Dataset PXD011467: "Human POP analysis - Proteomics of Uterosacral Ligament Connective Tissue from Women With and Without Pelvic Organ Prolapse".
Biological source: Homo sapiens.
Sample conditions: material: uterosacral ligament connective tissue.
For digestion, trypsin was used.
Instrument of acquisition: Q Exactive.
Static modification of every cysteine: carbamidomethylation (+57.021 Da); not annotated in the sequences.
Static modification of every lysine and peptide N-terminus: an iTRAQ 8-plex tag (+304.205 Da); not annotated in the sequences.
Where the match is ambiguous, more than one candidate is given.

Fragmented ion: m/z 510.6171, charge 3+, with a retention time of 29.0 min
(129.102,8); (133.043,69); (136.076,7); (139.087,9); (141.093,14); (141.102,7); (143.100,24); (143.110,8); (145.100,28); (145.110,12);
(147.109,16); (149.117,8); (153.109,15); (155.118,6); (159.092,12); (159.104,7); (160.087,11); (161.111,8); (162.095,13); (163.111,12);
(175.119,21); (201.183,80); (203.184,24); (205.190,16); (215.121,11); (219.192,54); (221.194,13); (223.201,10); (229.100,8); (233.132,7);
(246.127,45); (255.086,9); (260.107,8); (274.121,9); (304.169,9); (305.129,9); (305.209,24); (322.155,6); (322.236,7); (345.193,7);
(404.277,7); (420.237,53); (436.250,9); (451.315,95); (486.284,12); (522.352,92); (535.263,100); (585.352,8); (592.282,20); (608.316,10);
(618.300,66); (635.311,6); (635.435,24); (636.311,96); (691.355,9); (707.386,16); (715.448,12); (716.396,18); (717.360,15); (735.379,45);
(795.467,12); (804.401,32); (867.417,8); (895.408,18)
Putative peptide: DDTVCLAK (confident)
Modifications: only the fixed ones
Calculated mass: 1528.8381 Da
Mass error: -5.6 ppm
Cleavages seen: 7 of 7
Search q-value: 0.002
Order not fixed by the main ion series: none
Interpreted peaks: [(451.315, "y1 +K"), (522.352, "y2 +A"), (635.435, "y3 +L"), (795.467, "y4 +C"), (420.237, "b1 +D"), (535.263, "b2 +D"), (636.311, "b3 +T"), (735.379, "b4 +V"), (895.408, "b5 +C"), (618.300, "b3-H2O"), (608.316, "a3"), (707.386, "a4"), (867.417, "a5"), (246.127, "int CL-CO"), (260.107, "int VC"), (274.121, "int CL"), (133.043, "imm. C(cam)"), (305.209, "whole tag")]